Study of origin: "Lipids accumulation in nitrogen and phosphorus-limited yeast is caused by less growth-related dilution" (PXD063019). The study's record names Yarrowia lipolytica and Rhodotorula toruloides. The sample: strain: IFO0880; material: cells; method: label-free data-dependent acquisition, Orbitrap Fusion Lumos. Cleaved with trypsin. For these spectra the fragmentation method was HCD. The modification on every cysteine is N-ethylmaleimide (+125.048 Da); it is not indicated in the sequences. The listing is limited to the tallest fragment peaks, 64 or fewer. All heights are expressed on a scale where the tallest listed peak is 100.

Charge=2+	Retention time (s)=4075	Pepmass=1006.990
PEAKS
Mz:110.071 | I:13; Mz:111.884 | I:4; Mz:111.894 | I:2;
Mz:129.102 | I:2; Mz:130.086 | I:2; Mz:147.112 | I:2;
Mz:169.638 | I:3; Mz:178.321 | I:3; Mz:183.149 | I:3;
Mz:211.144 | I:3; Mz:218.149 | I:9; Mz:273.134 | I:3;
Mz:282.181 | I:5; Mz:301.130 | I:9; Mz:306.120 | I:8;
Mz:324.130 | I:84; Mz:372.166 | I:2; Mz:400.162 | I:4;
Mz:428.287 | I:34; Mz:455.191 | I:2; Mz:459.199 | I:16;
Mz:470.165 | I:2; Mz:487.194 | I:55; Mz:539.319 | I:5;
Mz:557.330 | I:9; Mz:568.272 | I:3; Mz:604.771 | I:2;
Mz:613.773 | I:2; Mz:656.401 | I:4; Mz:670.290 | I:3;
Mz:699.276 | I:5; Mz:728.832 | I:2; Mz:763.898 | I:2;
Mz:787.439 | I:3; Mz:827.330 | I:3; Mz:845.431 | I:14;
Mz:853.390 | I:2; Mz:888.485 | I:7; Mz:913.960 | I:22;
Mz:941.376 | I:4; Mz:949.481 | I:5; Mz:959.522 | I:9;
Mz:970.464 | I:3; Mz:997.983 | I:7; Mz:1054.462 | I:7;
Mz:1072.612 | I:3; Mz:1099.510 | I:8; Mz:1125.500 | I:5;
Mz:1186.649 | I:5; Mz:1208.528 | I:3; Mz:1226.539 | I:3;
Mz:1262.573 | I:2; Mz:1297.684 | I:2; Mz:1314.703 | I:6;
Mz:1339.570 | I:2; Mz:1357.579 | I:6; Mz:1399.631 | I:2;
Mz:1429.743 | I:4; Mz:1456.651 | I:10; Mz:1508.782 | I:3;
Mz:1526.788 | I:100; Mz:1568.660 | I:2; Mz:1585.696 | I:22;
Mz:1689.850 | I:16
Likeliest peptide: DAHYPDQNIATMVEPLAK (0.99)
Formula: C88H137N23O29S
Calculated mass: 2011.9673 Da
Neutral mass: 2011.965 Da
Order not shown by the fragments: P15-L16
Fragment ions: 147.112 [y1+], 218.149 [y2+], 428.287 [y4+], 557.330 [y5+], 656.401 [y6+], 787.439 [y7+], 888.485 [y8+], 959.522 [y9+], 1072.612 [y10+], 1186.649 [y11+], 1314.703 [y12+], 1429.743 [y13+], 1526.788 [y14+], 763.898 [y14++], 1689.850 [y15+], 845.431 [y15++], 913.960 [y16++], 949.481 [y17++], 324.130 [b3+], 487.194 [b4+], 699.276 [b6+], 827.330 [b7+], 941.376 [b8+], 1054.462 [b9+], 1125.500 [b10+], 1226.539 [b11+], 613.773 [b11++], 1357.579 [b12+], 1456.651 [b13+], 728.832 [b13++], 1585.696 [b14+], 129.102 [y1-H2O+], 130.086 [y1-NH3+], 539.319 [y5-H2O+], 1297.684 [y12-NH3+], 1508.782 [y14-H2O+], 306.120 [b3-H2O+], 1208.528 [b11-H2O+], 604.771 [b11-H2O++], 1339.570 [b12-H2O+], 670.290 [b12-H2O++], 1568.660 [b14-NH3+], 459.199 [a4+], 997.983 [p-H2O++], 183.149 [internal PL-CO], 211.144 [internal PL], 273.134 [internal HY-CO], 282.181 [internal PLA], 301.130 [internal HY], 372.166 [internal AHY], 455.191 [internal PDQN], 568.272 [internal PDQNI], 110.071 [imm. H]